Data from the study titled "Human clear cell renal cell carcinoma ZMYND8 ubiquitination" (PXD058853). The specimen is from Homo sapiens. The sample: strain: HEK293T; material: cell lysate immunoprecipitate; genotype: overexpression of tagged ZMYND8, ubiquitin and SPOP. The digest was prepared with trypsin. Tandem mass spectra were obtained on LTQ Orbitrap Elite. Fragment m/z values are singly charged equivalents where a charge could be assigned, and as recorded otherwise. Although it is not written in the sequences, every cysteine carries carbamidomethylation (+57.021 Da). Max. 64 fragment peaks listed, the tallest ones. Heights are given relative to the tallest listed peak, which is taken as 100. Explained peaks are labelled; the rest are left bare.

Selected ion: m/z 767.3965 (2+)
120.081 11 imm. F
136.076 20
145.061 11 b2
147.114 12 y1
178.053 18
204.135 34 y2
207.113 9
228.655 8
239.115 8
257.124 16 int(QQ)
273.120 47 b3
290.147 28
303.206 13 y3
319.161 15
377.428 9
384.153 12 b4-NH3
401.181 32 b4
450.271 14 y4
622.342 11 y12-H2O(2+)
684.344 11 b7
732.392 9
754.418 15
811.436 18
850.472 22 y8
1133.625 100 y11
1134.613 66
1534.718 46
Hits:
  SGQQPSVGTEIFVGK [99%]
Modifications: none; Theoretical neutral mass: 1532.7835 Da; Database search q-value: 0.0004; Protein match: Heterogeneous nuclear ribonucleoprotein Q (SYNCRIP, O60506); Location: 154-168; Neutral mass: 1532.778 Da